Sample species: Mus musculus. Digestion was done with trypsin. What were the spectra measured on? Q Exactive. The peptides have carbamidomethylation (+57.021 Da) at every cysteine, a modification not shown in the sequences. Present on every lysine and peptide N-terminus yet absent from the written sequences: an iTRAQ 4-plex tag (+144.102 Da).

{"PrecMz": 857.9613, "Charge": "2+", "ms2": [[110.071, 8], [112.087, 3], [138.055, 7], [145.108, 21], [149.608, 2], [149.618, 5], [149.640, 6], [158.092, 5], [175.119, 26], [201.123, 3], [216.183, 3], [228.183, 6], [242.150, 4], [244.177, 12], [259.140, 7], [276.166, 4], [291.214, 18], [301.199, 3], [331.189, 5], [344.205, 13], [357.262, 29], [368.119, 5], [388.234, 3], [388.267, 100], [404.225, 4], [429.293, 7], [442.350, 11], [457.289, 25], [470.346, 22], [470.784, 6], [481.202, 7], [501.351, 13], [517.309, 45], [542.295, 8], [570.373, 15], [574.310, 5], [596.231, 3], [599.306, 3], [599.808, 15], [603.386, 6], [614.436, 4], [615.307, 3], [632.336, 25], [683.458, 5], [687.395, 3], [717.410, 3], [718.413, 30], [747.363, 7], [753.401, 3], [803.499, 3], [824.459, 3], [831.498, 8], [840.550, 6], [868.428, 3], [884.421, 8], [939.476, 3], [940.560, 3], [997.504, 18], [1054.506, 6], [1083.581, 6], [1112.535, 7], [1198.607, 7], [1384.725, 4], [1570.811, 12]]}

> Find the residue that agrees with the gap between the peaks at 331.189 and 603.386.
A gap of 272.197 fits lysine (K) with an iTRAQ 4-plex tag, residue mass 272.197.

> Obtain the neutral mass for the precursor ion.
1713.908 Da, where the mass equals 2 times (m/z − 1.00728).

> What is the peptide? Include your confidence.
WKDLHDDLQTR
Est. probability: 0.99

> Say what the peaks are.
110.071 = H immonium; 112.087 = R-NH3 immonium; 145.108 = intact tag; 158.092 = y1-NH3; 175.119 = y1; 259.140 = y2-NH3; 276.166 = y2; 331.189 = b1; 368.119 = HDD internal; 404.225 = y3; 481.202 = DLHD internal; 517.309 = y4; 542.295 = b6++; 599.808 = b7++; 603.386 = b2; 615.307 = y5-NH3; 632.336 = y5; 718.413 = b3; 747.363 = y6; 803.499 = a4; 831.498 = b4; 884.421 = y7; 997.504 = y8; 1083.581 = b6; 1112.535 = y9; 1198.607 = b7; 1384.725 = y10

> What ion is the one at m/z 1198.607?
m/z 1198.607 corresponds to b7, i.e. the first 7 residues (WKDLHDD), charge 1+.

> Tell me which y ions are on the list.
y1, y2, y3, y4, y5, y6, y7, y8, y9 and y10.

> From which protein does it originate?
Coiled-coil domain-containing protein 27 (Ccdc27, Q3V036), residues 533 to 543.